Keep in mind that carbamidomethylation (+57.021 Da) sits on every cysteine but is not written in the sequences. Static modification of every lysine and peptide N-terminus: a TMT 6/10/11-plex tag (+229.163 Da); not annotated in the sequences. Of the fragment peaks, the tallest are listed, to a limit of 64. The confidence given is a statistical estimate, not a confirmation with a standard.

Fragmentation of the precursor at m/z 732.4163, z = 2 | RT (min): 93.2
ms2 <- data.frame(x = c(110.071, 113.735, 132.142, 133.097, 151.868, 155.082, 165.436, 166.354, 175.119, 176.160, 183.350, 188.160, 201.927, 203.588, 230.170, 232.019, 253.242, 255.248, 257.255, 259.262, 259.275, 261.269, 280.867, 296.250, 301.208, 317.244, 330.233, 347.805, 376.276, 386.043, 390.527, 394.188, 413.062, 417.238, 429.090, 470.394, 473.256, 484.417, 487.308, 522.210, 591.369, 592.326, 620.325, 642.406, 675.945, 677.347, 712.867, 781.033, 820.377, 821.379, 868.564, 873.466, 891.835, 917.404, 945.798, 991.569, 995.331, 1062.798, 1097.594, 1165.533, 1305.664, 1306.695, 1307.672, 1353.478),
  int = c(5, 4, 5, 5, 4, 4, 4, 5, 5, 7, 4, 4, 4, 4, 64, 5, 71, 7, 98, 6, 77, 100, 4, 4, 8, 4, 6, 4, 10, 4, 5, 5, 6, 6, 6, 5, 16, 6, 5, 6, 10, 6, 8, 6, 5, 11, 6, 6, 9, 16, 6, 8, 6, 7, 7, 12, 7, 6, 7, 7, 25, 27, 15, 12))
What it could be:
1. QDFGPVTNK (confidence 0.90)
Mods: only the fixed ones
Formula: C60[13C]8H108N14[15N]2O19
Explained intensity: 18%
Bond coverage: 5 of 8
Source protein: Fibrillin 1 (MGAL_10B019865, A0A8B6FAX5)
Measured neutral mass: 1462.818 Da
Residues whose order the peaks leave open: Q1-D2, P5-V6, T7-N8
What each peak is:
tag ion 230.170
a1 330.233
y1 376.276
b2 473.256
y3 591.369
a3 592.326
b3 620.325
b4 677.347
b6 873.466
y7 991.569

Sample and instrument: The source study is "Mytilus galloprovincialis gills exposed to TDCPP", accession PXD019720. Sample from Mytilus galloprovincialis. Sample conditions: run type: fraction series; material: gills; mixed conditions: control, solvent control (acetone) and TDCPP 10 µg/L at 7 and 28 days; extract: high pH reversed-phase peptide fraction; fraction: fraction 4. The protein sample was treated with trypsin for digestion. The data come from LTQ Orbitrap Elite.